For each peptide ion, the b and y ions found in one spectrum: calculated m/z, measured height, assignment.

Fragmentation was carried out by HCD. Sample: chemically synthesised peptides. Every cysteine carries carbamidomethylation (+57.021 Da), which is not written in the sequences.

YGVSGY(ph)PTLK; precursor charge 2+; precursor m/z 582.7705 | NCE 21
147.113 2 y1
221.092 30 b2
320.160 33 b3
407.193 11 b4
423.194 6 y7²⁺
458.297 9 y4
464.214 2 b5
472.728 34 y8²⁺
501.239 6 y9²⁺
701.327 4 y5
707.244 4 b6
758.348 32 y6
845.380 100 y7
944.449 10 y8
1001.470 14 y9
1018.428 2 b9

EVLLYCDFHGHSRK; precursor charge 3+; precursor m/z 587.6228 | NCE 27
229.118 15 b2
342.202 6 b3
390.246 2 y3
434.730 5 y7²⁺
492.244 4 y8²⁺
527.305 1 y4
572.259 32 y9²⁺
584.326 5 y5
653.791 100 y10²⁺
710.333 55 y11²⁺
721.385 3 y6
766.875 51 y12²⁺
816.409 1 y13²⁺
868.454 3 y7
983.481 2 y8
1143.511 1 y9

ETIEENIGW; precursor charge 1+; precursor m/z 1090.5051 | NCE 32
205.097 23 y1
231.098 73 b2
262.119 45 y2
344.182 75 b3
375.203 16 y3
473.224 100 b4
602.267 71 b5
716.310 57 b6
829.394 36 b7

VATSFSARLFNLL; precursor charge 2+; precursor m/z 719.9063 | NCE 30
132.102 11 y1
171.113 87 b2
245.186 33 y2
272.160 30 b3
359.193 5 b4
359.229 5 y3
410.719 3 b8²⁺
467.261 3 b9²⁺
506.261 4 b5
540.795 4 b10²⁺
597.817 11 b11²⁺
654.359 8 b12²⁺
775.482 17 y6
820.431 17 b8
846.520 27 y7
933.552 100 y8
1080.620 84 y9
1167.652 61 y10
1194.627 51 b11
1268.700 53 y11
1307.711 10 b12
1339.737 14 y12

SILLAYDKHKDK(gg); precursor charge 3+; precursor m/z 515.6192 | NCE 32
201.123 59 b2
261.156 16 y1
314.207 17 b3
321.172 2 y4²⁺
376.183 14 y2
385.219 6 y5²⁺
427.292 1 b4
442.733 7 y6²⁺
504.278 17 y3
524.265 29 y7²⁺
559.783 80 y8²⁺
616.325 73 y9²⁺
641.337 27 y4
672.867 100 y10²⁺
729.409 1 y11²⁺
769.432 10 y5
884.458 12 y6
1047.522 10 y7
1118.559 16 y8
1231.643 1 y9

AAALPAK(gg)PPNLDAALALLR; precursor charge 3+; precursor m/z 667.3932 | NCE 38
143.081 52 b2
175.119 11 y1
214.119 100 b3
288.203 4 y2
327.203 7 b4
401.287 5 y3
472.324 16 y4
495.293 1 b6
583.848 10 y11²⁺
585.408 17 y5
632.375 86 y12²⁺
656.445 16 y6
727.482 33 y7
737.430 2 b7
753.444 5 y13²⁺
837.489 2 y15²⁺
842.509 24 y8
955.594 10 y9
1069.636 9 y10
1166.689 26 y11
1263.742 97 y12

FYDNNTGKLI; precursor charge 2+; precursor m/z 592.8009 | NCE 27
132.102 26 y1
245.186 36 y2
311.139 33 b2
373.281 7 y3
426.166 12 b3
430.302 17 y4
519.267 7 y9²⁺
527.254 12 b9²⁺
531.350 14 y5
645.393 12 y6
759.436 28 y7
874.463 100 y8
940.416 27 b8
1037.526 27 y9
1053.500 22 b9

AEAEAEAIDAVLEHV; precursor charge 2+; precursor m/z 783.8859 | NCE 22
201.087 49 b2
255.145 15 y2
272.124 50 b3
384.188 17 y3
401.167 59 b4
472.204 52 b5
497.272 73 y4
583.806 4 y11²⁺
596.340 24 y5
601.246 53 b6
648.328 6 y12²⁺
667.377 23 y6
672.284 60 b7
683.846 36 y13²⁺
725.346 18 b14²⁺
748.367 4 y14²⁺
782.404 100 y7
785.368 46 b8
895.488 69 y8
900.395 12 b9
966.525 81 y9
971.432 13 b10
1070.500 27 b11
1095.568 61 y10
1166.605 52 y11
1183.584 6 b12
1295.648 14 y12
1312.627 3 b13
1366.685 13 y13

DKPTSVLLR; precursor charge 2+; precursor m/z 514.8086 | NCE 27
175.119 2 y1
244.129 18 b2
393.248 37 y7²⁺
401.287 2 y3
457.295 11 y8²⁺
500.355 2 y4
587.388 5 y5
688.435 7 y6
785.488 100 y7

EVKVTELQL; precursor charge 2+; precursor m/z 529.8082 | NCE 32
132.102 95 y1
229.118 21 b2
260.160 34 y2
343.690 7 b6²⁺
357.213 15 b3
373.245 3 y3
400.232 5 b7²⁺
456.282 31 b4
557.329 11 b5
686.372 100 b6
799.456 51 b7
830.498 20 y7
927.515 15 b8

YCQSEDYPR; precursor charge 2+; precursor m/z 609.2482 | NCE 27
175.119 4 y1
272.172 29 y2
324.101 60 b2
435.235 29 y3
447.701 3 y7²⁺
452.160 10 b3
527.717 37 y8²⁺
539.192 4 b4
550.262 16 y4
679.305 18 y5
766.337 76 y6
783.261 3 b6
894.395 100 y7
946.325 2 b7
1054.426 13 y8

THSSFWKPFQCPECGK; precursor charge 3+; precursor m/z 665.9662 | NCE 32
147.113 7 y1
204.134 10 y2
239.114 100 b2
326.146 13 b3
364.165 21 y3
413.178 4 b4
486.240 3 b8²⁺
493.208 4 y4
559.775 1 b9²⁺
560.246 9 b5
561.739 30 y9²⁺
590.260 48 y5
625.786 14 y10²⁺
703.819 3 b11²⁺
718.826 6 y11²⁺
746.326 13 b6
750.291 26 y6
792.360 5 y12²⁺
835.876 14 y13²⁺
874.421 5 b7
878.349 14 y7
879.392 44 y14²⁺
1025.418 15 y8
1122.471 96 y9
1250.566 9 y10
1436.645 1 y11